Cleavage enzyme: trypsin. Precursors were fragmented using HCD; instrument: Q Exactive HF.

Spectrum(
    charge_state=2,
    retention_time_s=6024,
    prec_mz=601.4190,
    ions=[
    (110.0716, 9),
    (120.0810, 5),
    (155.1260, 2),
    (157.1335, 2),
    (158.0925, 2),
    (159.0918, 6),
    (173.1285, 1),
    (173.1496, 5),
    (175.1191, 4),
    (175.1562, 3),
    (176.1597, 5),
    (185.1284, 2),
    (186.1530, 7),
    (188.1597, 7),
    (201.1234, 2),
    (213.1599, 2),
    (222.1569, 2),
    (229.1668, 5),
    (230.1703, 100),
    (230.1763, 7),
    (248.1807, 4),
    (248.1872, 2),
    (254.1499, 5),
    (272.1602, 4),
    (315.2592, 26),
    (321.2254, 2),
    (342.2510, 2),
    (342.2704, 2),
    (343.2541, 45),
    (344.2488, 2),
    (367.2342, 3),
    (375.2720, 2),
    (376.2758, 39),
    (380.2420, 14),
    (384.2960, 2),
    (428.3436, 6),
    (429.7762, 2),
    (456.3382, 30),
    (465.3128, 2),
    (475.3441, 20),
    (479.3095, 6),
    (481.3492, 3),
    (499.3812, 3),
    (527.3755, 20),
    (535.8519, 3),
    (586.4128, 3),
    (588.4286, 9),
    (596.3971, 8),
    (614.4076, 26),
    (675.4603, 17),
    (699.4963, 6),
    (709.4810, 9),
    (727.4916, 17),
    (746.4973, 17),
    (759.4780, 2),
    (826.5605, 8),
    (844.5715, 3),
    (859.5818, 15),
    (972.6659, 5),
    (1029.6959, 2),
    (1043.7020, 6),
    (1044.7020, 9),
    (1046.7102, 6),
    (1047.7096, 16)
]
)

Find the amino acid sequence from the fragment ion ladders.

The uncharged mass of the precursor at m/z 601.4190 (2+) is 1200.823 Da.

The y series goes from the C-terminus, and its starting value is water plus a proton (19.018):
y1 376.2758: +357.2580 = K(+229.16)
y2 475.3441: +99.0683 = V
y3 588.4286: +113.0845 = L/I
y4 675.4603: +87.0317 = S
y5 746.4973: +71.0370 = A
y6 859.5818: +113.0845 = L/I
Going from the last y ion to the whole peptide (MH+): 342.25 = L/I with the terminal +229.16

b ladder as read from the N-terminus, with a proton (1.007) as the base:
b1 343.2541: +342.2468 = L/I with the terminal +229.16
b2 456.3382: +113.0841 = L/I
b3 527.3755: +71.0373 = A
b4 614.4076: +87.0321 = S
b5 727.4916: +113.0840 = L/I
b6 826.5605: +99.0689 = V
End of the b ladder to MH+ - H2O: 357.26 = K(+229.16)

The matching sequence is [TMT6plex]-LLASLVK[TMT6plex], which has a calculated mass of 1200.821 Da. The mass differences alone cannot distinguish L from I.

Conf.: 99%
Peaks accounted for: internal LA-CO (157.1335); internal SL-CO (173.1285); internal LA (185.1284); internal SL (201.1234); internal LV (213.1599); intact tag (230.1703); internal LAS-H2O (254.1499); internal LAS (272.1602); a1 (315.2592); b1 (343.2541); y1 (376.2758); a2 (428.3436); b2 (456.3382); y2 (475.3441); a3 (499.3812); b3 (527.3755); a4 (586.4128); y3 (588.4286); b4-H2O (596.3971); b4 (614.4076); y4 (675.4603); a5 (699.4963); b5-H2O (709.4810); b5 (727.4916); y5 (746.4973); b6 (826.5605); y6 (859.5818)